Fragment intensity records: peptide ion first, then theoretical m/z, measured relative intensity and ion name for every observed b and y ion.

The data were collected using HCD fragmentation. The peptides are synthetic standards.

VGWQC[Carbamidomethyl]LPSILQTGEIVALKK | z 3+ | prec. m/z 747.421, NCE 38
(147.113) 4443 y1
(157.097) 3056 b2
(275.208) 5278 y2
(343.176) 3056 b3
(388.292) 3889 y3
(459.329) 7778 y4
(471.235) 3056 b4
(479.800) 278 y9^2
(558.397) 6113 y5
(631.266) 2778 b5
(671.481) 3332 y6
(744.350) 6113 b6
(748.956) 2778 y14^2
(800.524) 1666 y7
(857.545) 6943 y8
(928.435) 2221 b8
(958.593) 9999 y9
(1041.519) 555 b9
(1086.652) 3889 y10
(1199.736) 4443 y11
(1496.905) 2221 y14

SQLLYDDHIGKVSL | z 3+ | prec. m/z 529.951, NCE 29
(110.071) 400 Imm-H
(132.102) 3501 y1
(216.098) 9999 b2
(219.134) 3100 y2
(318.202) 500 y3
(329.182) 2300 b3
(377.235) 500 y7^2
(434.748) 1000 y8^2
(442.266) 700 b4
(492.261) 1100 y9^2
(503.319) 1899 y5
(573.793) 5297 y10^2
(616.403) 900 y6
(630.335) 5898 y11^2
(686.877) 5497 y12^2
(753.462) 600 y7
(868.489) 200 y8
(983.516) 700 y9
(1146.579) 1000 y10

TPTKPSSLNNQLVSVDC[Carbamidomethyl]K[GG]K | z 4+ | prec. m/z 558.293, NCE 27
(147.113) 300 y1
(199.108) 500 b2
(275.144) 100 y3^2
(300.155) 200 b3
(332.658) 300 y4^2
(350.187) 100 b7^2
(382.192) 400 y5^2
(389.251) 500 y2
(406.729) 300 b8^2
(425.708) 1100 y6^2
(428.250) 500 b4
(463.751) 800 b9^2
(475.242) 700 y7^2
(511.268) 100 y12^3
(520.772) 1600 b10^2
(531.784) 300 y8^2
(549.281) 1600 y3
(584.801) 6699 b11^2
(595.814) 100 y9^2
(612.335) 100 b6
(641.344) 1999 b12^2
(652.835) 100 y10^2
(664.308) 4499 y4
(690.878) 300 b13^2
(699.367) 400 b7
(709.856) 400 y11^2
(710.372) 300 y18^3
(734.394) 300 b14^2
(763.377) 1899 y5
(812.451) 400 b8
(850.409) 9999 y6
(853.431) 100 y14^2
(901.957) 200 y15^2
(926.494) 400 b9
(949.477) 3401 y7
(1062.561) 500 y8
(1168.596) 200 b11